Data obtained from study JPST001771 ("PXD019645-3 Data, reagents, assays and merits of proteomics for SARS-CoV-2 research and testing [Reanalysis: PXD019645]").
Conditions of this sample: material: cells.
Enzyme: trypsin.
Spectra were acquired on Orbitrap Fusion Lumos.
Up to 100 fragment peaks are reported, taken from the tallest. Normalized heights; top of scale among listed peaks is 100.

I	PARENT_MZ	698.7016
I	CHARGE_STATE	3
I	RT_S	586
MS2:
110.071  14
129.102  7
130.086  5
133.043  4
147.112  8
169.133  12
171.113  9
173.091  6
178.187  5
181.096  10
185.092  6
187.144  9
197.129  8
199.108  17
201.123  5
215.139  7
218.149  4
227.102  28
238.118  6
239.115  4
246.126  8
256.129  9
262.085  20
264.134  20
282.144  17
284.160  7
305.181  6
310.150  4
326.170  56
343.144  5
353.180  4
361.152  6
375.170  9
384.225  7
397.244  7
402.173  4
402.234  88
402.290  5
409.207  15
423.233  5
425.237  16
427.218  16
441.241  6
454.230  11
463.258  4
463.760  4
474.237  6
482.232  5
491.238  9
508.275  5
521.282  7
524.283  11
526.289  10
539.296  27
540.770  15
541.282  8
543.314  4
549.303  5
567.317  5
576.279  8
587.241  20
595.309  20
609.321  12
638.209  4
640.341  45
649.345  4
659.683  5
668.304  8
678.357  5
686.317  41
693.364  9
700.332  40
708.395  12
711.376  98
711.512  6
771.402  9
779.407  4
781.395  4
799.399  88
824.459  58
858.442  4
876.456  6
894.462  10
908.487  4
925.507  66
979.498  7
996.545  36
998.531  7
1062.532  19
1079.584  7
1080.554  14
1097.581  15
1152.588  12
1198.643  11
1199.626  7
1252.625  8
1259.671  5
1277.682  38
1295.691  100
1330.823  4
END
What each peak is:
147.112	y1 +K
218.149	y2 +A
305.181	y3 +S
402.234	y4 +P
539.296	y5 +H
640.341	y6 +T
711.376	y7 +A
824.459	y8 +L
925.507	y9 +T
463.258	y9++
996.545	y10 +A
549.303	y11++ +T
1198.643	y12 +T
1295.691	y13 +P
197.129	b2 +VP
326.170	b3 +E
425.237	b4 +V
526.289	b5 +T
686.317	b6 +C(cam)
799.399	b7 +I
129.102	y1-H2O
130.086	y1-NH3
201.123	y2-NH3
384.225	y4-H2O
521.282	y5-H2O
693.364	y7-H2O
908.487	y9-NH3
1079.584	y11-H2O
1277.682	y13-H2O
876.456	y17-NH3++
508.275	b5-H2O
668.304	b6-H2O
781.395	b7-H2O
979.498	b9-H2O
1252.625	b12-H2O
169.133	a2
397.244	a4
771.402	a7
171.113	internal PT-CO
173.091	internal TA
181.096	internal PT-H2O
185.092	internal PS
187.144	internal TL-CO
199.108	internal PT
215.139	internal TL
227.102	internal PE
238.118	internal PSA-H2O
239.115	internal TH
256.129	internal PSA
262.085	internal TC(cam)
310.150	internal ATH
343.144	internal VTC(cam)-H2O
361.152	internal VTC(cam)
375.170	internal TC(cam)I
423.233	internal LATH
427.218	internal PEVT
474.237	internal VTC(cam)I
700.332	internal PEVTC(cam)I
110.071	H immonium
133.043	C(cam) immonium
463.760	y9++ iso1
First choice: VPEVTC(cam)IPTTATLATHPSAK 98%
Mods: carbamidomethylation on C6
Theoretical neutral mass: 2093.0827 Da
Matched intensity: 77%
Bonds covered: 18 of 19
Residues the ladder does not order: V1-P2